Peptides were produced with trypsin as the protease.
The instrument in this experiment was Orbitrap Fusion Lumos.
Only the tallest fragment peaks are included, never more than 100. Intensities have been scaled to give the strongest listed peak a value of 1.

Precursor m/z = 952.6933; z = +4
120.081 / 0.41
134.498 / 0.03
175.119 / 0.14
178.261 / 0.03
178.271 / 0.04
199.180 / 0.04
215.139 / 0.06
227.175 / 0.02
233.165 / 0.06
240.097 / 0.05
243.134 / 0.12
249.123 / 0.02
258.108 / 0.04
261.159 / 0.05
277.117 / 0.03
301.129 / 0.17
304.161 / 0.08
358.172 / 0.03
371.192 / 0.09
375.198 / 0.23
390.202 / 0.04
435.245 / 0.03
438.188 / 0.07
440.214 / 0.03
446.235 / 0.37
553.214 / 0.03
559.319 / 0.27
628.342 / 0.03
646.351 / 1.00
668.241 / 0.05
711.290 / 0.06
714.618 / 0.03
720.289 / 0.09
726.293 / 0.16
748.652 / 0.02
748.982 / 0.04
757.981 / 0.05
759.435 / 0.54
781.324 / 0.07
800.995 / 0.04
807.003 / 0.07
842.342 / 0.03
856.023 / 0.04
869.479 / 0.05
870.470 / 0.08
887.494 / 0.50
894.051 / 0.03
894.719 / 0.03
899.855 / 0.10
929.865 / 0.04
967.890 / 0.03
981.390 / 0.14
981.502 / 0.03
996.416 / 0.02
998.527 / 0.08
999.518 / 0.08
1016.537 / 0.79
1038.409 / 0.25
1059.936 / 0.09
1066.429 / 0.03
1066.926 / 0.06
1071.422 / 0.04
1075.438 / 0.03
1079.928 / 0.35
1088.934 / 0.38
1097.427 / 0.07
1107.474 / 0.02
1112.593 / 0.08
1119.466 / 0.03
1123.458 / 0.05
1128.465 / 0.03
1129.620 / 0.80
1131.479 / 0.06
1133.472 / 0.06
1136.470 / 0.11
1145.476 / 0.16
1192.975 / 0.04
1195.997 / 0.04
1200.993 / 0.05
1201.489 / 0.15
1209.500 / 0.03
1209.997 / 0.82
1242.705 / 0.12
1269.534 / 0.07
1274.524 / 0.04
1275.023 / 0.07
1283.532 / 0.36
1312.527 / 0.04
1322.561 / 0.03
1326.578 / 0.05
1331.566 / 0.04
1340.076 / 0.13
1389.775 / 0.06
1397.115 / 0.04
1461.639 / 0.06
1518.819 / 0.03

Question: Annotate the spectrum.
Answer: 120.081 immonium F, 175.119 y1+, 199.180 int(II-CO), 215.139 int(TL), 227.175 int(II), 233.165 int(FI-CO), 240.097 int(EQ-H2O), 243.134 int(LE), 249.123 int(EF-CO), 258.108 int(EQ), 261.159 int(FI), 277.117 int(EF), 301.129 b2+, 304.161 y2+, 358.172 y3-NH3+, 371.192 int(IEQ), 375.198 y3+, 390.202 int(LEF), 435.245 y8-H2O++, 438.188 b3+, 446.235 y4+, 553.214 b4+, 559.319 y5+, 628.342 y6-H2O+, 646.351 y6+, 668.241 b5+, 726.293 b18+++, 759.435 y7+, 781.324 b6+, 807.003 b20+++, 842.342 b14++, 856.023 b21+++, 869.479 y8-H2O+, 870.470 y8-NH3+, 887.494 y8+, 899.855 b15++, 981.390 b16++, 998.527 y9-H2O+, 999.518 y9-NH3+, 1016.537 y9+, 1038.409 b17++, 1079.928 b18-H2O++, 1088.934 b18++, 1097.427 b9+, 1112.593 y10-NH3+, 1129.620 y10+, 1136.470 b19-H2O++, 1145.476 b19++, 1200.993 b20-H2O++, 1201.489 b20-NH3++, 1209.997 b20++, 1242.705 y11+, 1274.524 b21-H2O++, 1275.023 b21-NH3++, 1283.532 b21++, 1312.527 b11+, 1331.566 b22-NH3++, 1340.076 b22++, 1389.775 y12+, 1518.819 y13+

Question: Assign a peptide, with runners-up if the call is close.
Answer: YHHN(deam)DISNDSQSHFDYNTLEFIIEQLSIAAER
P(correct): 99%

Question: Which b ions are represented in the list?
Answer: b2, b3, b4, b5, b6, b9, b11, b14, b15, b16, b17, b18, b19, b20, b21 and b22.